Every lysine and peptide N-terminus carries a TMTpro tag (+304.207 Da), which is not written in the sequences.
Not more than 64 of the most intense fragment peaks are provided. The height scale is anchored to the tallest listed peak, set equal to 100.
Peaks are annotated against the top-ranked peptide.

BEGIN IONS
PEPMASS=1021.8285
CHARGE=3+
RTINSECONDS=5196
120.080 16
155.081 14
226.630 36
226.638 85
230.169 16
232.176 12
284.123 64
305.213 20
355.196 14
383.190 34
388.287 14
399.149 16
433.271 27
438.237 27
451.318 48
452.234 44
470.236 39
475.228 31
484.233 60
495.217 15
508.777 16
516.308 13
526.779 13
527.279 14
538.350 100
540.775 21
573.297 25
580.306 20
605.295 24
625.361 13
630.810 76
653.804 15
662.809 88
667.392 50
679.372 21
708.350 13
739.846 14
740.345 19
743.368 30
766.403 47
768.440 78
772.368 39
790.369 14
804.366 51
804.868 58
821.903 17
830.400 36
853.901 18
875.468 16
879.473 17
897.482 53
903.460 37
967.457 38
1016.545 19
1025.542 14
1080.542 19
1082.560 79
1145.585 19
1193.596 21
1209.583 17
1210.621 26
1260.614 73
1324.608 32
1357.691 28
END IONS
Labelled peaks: 451.318 = y1 +K; 538.350 = y2 +S; 667.392 = y3 +E; 768.440 = y4 +T; 897.482 = y5 +E; 1025.542 = y6 +Q; 1082.560 = y7 +G; 1210.621 = y8 +Q; 1357.691 = y9 +F; 433.271 = b1 +Q; 580.306 = b2 +M[Oxidation]; 743.368 = b3 +Y; 830.400 = b4 +S; 967.457 = b5 +H; 484.233 = b5 2+; 1080.542 = b6 +I; 540.775 = b6 2+; 1209.583 = b7 +E; 605.295 = b7 2+; 1324.608 = b8 +D; 662.809 = b8 2+; 739.846 = b10 2+ +PG; 804.366 = b11 2+ +E; 853.901 = b12 2+ +V; 879.473 = y5-H2O; 1193.596 = y8-NH3; 516.308 = b2-CH4SO; 679.372 = b3-CH4SO; 766.403 = b4-CH4SO; 903.460 = b5-CH4SO; 475.228 = b5-H2O 2+; 1016.545 = b6-CH4SO; 1145.585 = b7-CH4SO; 1260.614 = b8-CH4SO; 653.804 = b8-H2O 2+; 155.081 = int(PG); 284.123 = int(PGE); 383.190 = int(PGEV); 399.149 = int(EDPG); 495.217 = int(HIED); 120.080 = imm(F); 305.213 = intact tag; 740.345 = b10 2+ iso1; 804.868 = b11 2+ iso1
Interpretation: QM[Oxidation]YSHIEDPGEVFQGQETESK (99%)
Molecular formula: C120[13C]14H205N29[15N]4O46S | Calculated monoisotopic mass: 3062.4788 Da | Error: -4.9 ppm | Share of listed intensity explained: 74% | Backbone bonds with an ion: 19 of 20 | From protein: Isoform 3 of Titin (Ttn, A2ASS6-3)

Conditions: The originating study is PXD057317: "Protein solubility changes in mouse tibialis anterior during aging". Organism of origin: Mus musculus. The study examines age-related changes in protein solubility (the insoluble proteome) in mouse tibialis anterior muscle. Soluble and insoluble tissue fractions from mice of different ages were labelled with 18-plex TMT, pooled, and fractionated before LC-MS/MS. Recorded for this sample: material: tibialis anterior muscle; fraction: 54. Cleaved with trypsin. The instrument was Orbitrap Exploris 480, and the fragmentation method was HCD.